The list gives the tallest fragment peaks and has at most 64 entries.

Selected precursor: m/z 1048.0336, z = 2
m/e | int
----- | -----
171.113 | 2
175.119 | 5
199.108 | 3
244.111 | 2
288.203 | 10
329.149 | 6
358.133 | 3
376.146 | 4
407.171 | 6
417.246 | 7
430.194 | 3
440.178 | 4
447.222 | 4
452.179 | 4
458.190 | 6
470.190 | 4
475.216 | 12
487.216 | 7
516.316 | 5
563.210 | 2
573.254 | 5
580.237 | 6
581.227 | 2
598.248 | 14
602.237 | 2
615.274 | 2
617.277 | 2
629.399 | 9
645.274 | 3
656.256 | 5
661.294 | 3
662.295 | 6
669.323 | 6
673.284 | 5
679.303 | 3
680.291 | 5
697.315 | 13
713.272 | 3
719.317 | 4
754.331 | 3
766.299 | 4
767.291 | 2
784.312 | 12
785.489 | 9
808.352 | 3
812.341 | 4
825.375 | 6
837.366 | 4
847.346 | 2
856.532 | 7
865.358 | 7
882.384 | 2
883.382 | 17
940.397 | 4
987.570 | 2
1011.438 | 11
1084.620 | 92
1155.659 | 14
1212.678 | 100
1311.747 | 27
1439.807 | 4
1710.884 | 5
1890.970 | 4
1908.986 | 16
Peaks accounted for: 175.119 -> y1 | 288.203 -> y2 | 417.246 -> y3 | 516.316 -> y4 | 629.399 -> y5 | 785.489 -> y7 | 856.532 -> y8 | 987.570 -> y9 | 1084.620 -> y10 | 1155.659 -> y11 | 1212.678 -> y12 | 1311.747 -> y13 | 1439.807 -> y14 | 1710.884 -> y17 | 1908.986 -> y19 | 656.256 -> b7 | 784.312 -> b8 | 883.382 -> b9 | 940.397 -> b10 | 1011.438 -> b11 | 1890.970 -> y19-H2O | 766.299 -> b8-H2O | 767.291 -> b8-NH3 | 171.113 -> int PT-CO | 199.108 -> int PT | 470.190 -> int PTD[Dehydrated]SS | 598.248 -> int PTD[Dehydrated]SSQ
Shortlist:
1) ADPTD[Dehydrated]SSQVGAPMAGVLVELR (prob. 70%)
2) ADPTDS[Dehydrated]SQVGAPMAGVLVELR (prob. 10%)
3) ADPTDSS[Dehydrated]QVGAPMAGVLVELR (prob. 10%)
4) anything else (prob. 10%)
These differ only in where the modification sits.
Source protein: Pyruvate carboxylase (SMACR_05967, A0A8S8ZUM7)
Residues: 1074-1094
Taxon: Sordaria macrospora

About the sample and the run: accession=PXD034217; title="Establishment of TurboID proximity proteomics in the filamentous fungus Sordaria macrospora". The sample was taken from Sordaria macrospora. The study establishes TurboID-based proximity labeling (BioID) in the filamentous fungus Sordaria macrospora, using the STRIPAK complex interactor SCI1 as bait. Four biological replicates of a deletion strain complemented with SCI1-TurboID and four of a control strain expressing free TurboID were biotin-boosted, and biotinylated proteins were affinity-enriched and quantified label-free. Sample details: material: mycelium; medium: Sordaria Westergaard's medium with 50 nM biotin and 40 mg/L arginine; time: 4 days growth; treatment: biotin boost 10 µM, 30 min; extract: biotin affinity purification (Strep-Tactin). The peptides result from digestion with trypsin. Measured on Q Exactive HF. Charge deconvolution was applied to those fragments whose charge was readable.